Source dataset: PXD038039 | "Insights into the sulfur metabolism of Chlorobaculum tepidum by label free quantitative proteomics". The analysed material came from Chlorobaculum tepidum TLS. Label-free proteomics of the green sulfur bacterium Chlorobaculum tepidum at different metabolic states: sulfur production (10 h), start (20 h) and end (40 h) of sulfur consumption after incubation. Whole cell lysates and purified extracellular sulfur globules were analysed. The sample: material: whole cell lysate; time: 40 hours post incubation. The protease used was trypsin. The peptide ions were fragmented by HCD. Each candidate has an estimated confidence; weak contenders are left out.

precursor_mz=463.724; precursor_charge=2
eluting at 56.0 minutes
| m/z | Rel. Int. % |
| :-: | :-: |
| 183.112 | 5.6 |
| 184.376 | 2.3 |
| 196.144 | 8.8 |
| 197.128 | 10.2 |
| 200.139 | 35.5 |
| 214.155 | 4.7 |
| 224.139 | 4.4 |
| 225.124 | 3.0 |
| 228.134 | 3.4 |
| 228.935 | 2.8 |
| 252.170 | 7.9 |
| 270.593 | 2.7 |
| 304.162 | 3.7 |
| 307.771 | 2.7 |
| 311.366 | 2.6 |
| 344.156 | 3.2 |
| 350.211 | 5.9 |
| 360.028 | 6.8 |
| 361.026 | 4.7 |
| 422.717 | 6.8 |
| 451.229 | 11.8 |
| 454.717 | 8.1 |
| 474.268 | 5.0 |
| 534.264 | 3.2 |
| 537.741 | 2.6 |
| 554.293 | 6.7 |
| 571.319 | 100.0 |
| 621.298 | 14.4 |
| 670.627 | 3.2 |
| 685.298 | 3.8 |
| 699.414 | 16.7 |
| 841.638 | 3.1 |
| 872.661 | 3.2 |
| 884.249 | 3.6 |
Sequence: QLSM[Oxidation]FER
Match confidence: 90%
Molecular formula: C39H63N11O13S
Monoisotopic mass: 925.4328 Da
Intensity explained: 18%
Cleavages seen: 3 of 6
Protein: tRNA(Ile)-lysidine synthase (tilS, Q8KC15)
Protein positions: 263-269
Observed mass: 925.433 Da
Residues whose order the peaks leave open: Q1-L2, S3-M4, E6-R7
Matched peaks: a2+ (214.155) | b2-H2O+ (224.139) | b2-NH3+ (225.124) | y2+ (304.162) | y3+ (451.229) | precursor-H2O++ (454.717) | y4-CH4SO+ (534.264) | y5-CH4SO+ (621.298) | y5+ (685.298)